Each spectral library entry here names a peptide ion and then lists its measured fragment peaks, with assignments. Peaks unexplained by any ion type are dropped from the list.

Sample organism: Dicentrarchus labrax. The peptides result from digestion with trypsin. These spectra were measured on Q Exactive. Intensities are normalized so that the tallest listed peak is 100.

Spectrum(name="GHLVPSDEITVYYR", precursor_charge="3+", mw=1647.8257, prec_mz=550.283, mz=np.array([136.076,158.093,167.093,173.129,175.119,185.092,187.144,195.088,197.128,201.123,215.139,235.144,245.077,263.139,280.177,282.108,290.161,299.139,300.119,308.172,321.156,327.133,338.182,364.187,379.245,407.240,429.161,484.219,501.246,542.246,573.313,591.325,600.314,683.351,701.361,706.351,807.401,814.445,817.384,835.394,925.478,943.490,948.480,1031.512]), intensity=np.array([21.1,5.7,6.0,21.6,25.0,2.1,3.2,34.7,5.0,8.7,4.4,2.3,5.5,6.4,2.1,3.2,4.2,7.1,7.9,72.7,11.0,3.0,13.5,4.0,9.7,49.2,9.9,10.5,58.7,2.0,3.6,2.3,41.2,2.1,100.0,9.7,5.1,12.0,3.6,36.7,2.2,2.0,4.8,3.0]), label=["imm Y","y1-17","a2","internal-TV-28","y1","internal-PS","internal-IT-28","b2","internal-VP","internal-TV","internal-IT","internal-VY-28","internal-DE","internal-VY","a3","internal-PSD-18","b3-18","internal-YY-28","internal-PSD","b3","y2-17","internal-YY","y2","internal-TVY","a4","b4","internal-PSDE","y3-17","y3","internal-PSDEI","b6-18","b6","y4","y5-18","y5","b7","a8","y6","b8-18","b8","y7-18","y7","b9","b10-18"])
Reliability: 99%